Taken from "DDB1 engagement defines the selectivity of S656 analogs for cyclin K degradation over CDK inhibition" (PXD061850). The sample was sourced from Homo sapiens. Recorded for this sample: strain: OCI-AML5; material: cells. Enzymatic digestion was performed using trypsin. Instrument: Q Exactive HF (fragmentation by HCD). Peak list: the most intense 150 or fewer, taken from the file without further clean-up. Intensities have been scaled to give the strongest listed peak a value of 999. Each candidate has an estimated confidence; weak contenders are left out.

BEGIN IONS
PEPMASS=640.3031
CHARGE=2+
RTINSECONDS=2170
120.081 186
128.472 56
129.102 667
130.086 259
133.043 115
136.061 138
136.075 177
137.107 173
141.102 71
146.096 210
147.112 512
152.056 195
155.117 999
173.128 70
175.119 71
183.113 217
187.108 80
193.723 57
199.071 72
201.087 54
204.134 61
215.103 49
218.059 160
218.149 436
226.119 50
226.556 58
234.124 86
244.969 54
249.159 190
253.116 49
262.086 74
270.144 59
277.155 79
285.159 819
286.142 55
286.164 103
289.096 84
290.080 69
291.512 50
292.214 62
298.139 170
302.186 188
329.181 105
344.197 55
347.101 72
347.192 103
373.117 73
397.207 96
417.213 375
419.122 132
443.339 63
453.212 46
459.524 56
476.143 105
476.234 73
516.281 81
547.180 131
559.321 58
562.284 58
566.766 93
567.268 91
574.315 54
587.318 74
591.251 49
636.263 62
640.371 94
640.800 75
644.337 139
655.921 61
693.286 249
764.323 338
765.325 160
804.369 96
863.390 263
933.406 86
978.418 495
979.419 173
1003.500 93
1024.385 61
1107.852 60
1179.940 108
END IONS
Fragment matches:
147.112	y1
218.149	y2
347.192	y3
476.234	y4
636.263	y5
693.286	y6
764.323	y7
863.390	y8
978.418	y9
302.186	b2
417.213	b3
516.281	b4
587.318	b5
644.337	b6
804.369	b7
933.406	b8
129.102	y1-H2O
130.086	y1-NH3
329.181	y3-H2O
285.159	b2-NH3
146.096	a1
559.321	a5
187.108	int(DV-CO)
201.087	int(EA)
215.103	int(DV)
218.059	int(GC(cam))
262.086	int(C(cam)E-CO)
289.096	int(AGC(cam))
290.080	int(C(cam)E)
347.101	int(GC(cam)E)
419.122	int(C(cam)EE)
476.143	int(GC(cam)EE)
120.081	immonium F
133.043	immonium C(cam)
286.164	b2-NH3 13C
765.325	y7 13C
979.419	y9 13C
Peptide candidates:
  (+26)-FKDVAGC(cam)EEAK | 90%
PTMs: an acetaldehyde adduct on the N-terminus and carbamidomethylation on C7
Precursor mass error: +0.2 ppm
Share of listed intensity explained: 61%
Backbone bonds with an ion: 9 of 10
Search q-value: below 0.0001
Observed mass: 1278.592 Da
Order taken from the database: F1-K2